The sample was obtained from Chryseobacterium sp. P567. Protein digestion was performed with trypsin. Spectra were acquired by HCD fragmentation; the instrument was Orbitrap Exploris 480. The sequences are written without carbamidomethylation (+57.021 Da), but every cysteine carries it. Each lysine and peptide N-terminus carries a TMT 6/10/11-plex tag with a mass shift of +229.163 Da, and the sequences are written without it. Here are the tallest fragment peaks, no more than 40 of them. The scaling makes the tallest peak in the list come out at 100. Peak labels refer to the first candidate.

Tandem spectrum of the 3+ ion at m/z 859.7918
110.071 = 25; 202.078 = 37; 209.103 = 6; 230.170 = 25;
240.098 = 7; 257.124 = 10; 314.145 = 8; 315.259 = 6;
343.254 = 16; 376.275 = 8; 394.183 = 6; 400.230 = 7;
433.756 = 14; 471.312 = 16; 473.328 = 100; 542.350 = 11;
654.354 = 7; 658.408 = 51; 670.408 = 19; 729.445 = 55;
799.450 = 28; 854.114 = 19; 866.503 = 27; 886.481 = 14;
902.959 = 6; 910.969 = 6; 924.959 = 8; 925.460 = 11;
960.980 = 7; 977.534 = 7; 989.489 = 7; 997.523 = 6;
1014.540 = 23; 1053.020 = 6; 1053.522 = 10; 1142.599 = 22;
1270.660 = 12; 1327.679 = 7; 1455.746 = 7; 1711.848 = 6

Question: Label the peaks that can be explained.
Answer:
  376.275 y1 +K
  473.328 y2 +P
  658.408 y4 +GQ
  729.445 y5 +A
  866.503 y6 +H
  433.756 y6^2
  654.354 y10^2
  343.254 b1 +L
  471.312 b2 +Q
  542.350 b3 +A
  670.408 b4 +Q
  799.450 b5 +E
  886.481 b6 +S
  1014.540 b7 +Q
  1142.599 b8 +Q
  1270.660 b9 +Q
  1327.679 b10 +G
  1455.746 b11 +Q
  1711.848 b13 +QQ
  924.959 b14^2 +H
  1053.020 b17^2 +AGQ
  977.534 y7-NH3
  997.523 b7-NH3
  315.259 a1
  854.114 parent-NH3^3
  209.103 int HA
  257.124 int QQ
  314.145 int QQG
  394.183 int QQH
  110.071 H immonium
  230.170 tag ion
  925.460 b14^2 iso1
  1053.522 b17^2 iso1

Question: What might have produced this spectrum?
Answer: LQAQESQQQGQQQHAGQPK
Confidence: very strong

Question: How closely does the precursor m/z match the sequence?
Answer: Theoretical m/z 859.7893; mass error +2.9 ppm.

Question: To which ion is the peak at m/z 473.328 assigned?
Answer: The peak at m/z 473.328 belongs to y2, i.e. the last 2 residues (PK), charge 1+.

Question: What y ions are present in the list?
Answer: y1, y2, y4, y5, y6 and y10.